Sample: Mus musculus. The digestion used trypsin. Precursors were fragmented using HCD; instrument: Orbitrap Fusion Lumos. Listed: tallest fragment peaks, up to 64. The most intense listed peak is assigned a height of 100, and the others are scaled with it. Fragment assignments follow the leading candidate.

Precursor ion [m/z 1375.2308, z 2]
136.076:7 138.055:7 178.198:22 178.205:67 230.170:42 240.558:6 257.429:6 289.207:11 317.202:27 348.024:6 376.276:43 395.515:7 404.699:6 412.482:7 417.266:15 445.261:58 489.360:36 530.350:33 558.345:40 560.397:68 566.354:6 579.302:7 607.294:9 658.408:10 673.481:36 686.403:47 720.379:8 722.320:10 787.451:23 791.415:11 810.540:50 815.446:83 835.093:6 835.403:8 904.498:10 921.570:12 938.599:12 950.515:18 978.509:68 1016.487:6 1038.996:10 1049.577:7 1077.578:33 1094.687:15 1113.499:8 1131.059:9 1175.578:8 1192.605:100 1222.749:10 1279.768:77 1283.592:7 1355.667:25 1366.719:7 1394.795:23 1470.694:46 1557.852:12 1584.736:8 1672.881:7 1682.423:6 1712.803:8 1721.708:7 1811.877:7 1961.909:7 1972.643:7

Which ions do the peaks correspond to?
{"y1": 376.28, "y2": 489.36, "y3": 560.40, "y4": 673.48, "y5": 810.54, "y6": 938.60, "y8": 1094.69, "y10": 1222.75, "y11": 1279.77, "y12": 1394.80, "y13": 1557.85, "y14": 1672.88, "b1": 317.20, "b2": 445.26, "b3": 558.35, "b4": 686.40, "b5": 815.45, "b6": 978.51, "b7": 1077.58, "b8": 1192.61, "b9": 1355.67, "b10": 1470.69, "b12": 1584.74, "b14": 1712.80, "b15": 1811.88, "b17 2+": 1039.00, "b19 2+": 1131.06, "y6-NH3": 921.57, "b8-NH3": 1175.58, "a1": 289.21, "a2": 417.27, "a3": 530.35, "a4": 658.41, "a5": 787.45, "a6": 950.52, "a7": 1049.58, "precursor-NH3 2+": 1366.72, "imm(Y)": 136.08, "whole tag": 230.17}

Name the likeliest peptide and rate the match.
[+229.1629]-SQIQEYVDYN[+0.9840]GGAGVQHIALK[+229.1629]
Probability: 0.99

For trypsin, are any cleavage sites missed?
None present.

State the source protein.
4-hydroxyphenylpyruvate dioxygenase (Hpd, P49429), residues 250 to 270.

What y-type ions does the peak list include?
y1, y2, y3, y4, y5, y6, y8, y10, y11, y12, y13 and y14.

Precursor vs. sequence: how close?
m/z calculated: 1375.2317. Resulting error: -0.7 ppm.